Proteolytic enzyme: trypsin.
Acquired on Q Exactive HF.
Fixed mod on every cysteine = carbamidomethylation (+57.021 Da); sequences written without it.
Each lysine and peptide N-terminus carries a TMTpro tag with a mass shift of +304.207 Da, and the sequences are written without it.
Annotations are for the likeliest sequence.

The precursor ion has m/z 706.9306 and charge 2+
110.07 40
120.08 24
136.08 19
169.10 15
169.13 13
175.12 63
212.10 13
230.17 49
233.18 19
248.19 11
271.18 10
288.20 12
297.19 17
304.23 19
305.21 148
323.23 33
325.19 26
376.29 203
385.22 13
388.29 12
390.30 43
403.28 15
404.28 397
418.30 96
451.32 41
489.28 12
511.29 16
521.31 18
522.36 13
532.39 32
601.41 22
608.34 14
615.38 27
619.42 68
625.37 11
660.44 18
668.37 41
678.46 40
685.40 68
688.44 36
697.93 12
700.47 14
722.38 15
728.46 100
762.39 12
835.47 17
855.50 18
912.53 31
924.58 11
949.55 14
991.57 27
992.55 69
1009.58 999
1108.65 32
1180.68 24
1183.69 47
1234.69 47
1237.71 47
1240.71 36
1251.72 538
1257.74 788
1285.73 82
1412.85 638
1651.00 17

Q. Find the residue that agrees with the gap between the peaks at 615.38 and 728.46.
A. Taking the difference yields 113.08, in agreement with leucine or isoleucine (L/I), residue mass 113.08.

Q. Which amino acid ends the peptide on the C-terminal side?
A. The residue is arginine (R).

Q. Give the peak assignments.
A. 175.12 -> y1, 212.10 -> int PGG, 271.18 -> y2-17, 288.20 -> y2, 305.21 -> tag ion, 325.19 -> int PGGL, 376.29 -> a1, 385.22 -> y3-17, 404.28 -> b1, 489.28 -> y4, 511.29 -> int PVSNL, 521.31 -> int PGGLPV, 615.38 -> b4, 668.37 -> y6-17, 685.40 -> y6, 697.93 -> precursor-18^2, 700.47 -> a5, 728.46 -> b5, 855.50 -> y8, 912.53 -> y9, 924.58 -> b7, 991.57 -> y10-18, 992.55 -> y10-17, 1009.58 -> y10, 1412.85 -> precursor

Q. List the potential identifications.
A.
- VPGGLPVSNLR	99%

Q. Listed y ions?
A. y1, y2, y4, y6, y8, y9 and y10.

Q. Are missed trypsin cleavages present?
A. Count: 0.

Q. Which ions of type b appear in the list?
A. b1, b4, b5 and b7.

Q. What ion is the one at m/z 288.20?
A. Identity of m/z 288.20: y2 - the last 2 residues (LR), charge 1+.